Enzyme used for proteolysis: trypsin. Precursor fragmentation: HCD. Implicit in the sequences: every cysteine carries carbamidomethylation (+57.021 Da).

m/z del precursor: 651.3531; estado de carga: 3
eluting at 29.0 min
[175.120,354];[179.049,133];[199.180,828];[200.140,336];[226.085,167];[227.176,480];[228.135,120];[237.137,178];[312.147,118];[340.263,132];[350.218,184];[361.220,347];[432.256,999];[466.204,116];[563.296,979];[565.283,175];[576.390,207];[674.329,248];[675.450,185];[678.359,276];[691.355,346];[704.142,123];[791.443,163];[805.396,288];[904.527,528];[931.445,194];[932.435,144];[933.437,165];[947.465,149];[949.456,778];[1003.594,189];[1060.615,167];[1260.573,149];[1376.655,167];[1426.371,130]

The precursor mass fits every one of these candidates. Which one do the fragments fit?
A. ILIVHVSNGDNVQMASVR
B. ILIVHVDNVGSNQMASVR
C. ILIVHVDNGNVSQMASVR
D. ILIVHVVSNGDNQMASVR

Which one? B, ILIVHVDNVGSNQMASVR. A count of matched b and y ions gives 10 for A, 15 for B, 11 for C and 11 for D.

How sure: secure
Marked peaks:
432.26,y4
563.30,y5
199.18,a2
949.46,y9
904.53,b8
227.18,b2
175.12,y1
361.22,y3
691.36,y6
805.40,y7
674.33,y6-17
576.39,b5
931.45,y9-18
1003.59,b9
675.45,b6
350.22,int IVH
237.14,int VH
1060.62,b10
1376.66,y13
933.44,y9-17 isotope
1260.57,y12-17
932.44,y9-17
340.26,b3
466.20,int HVDN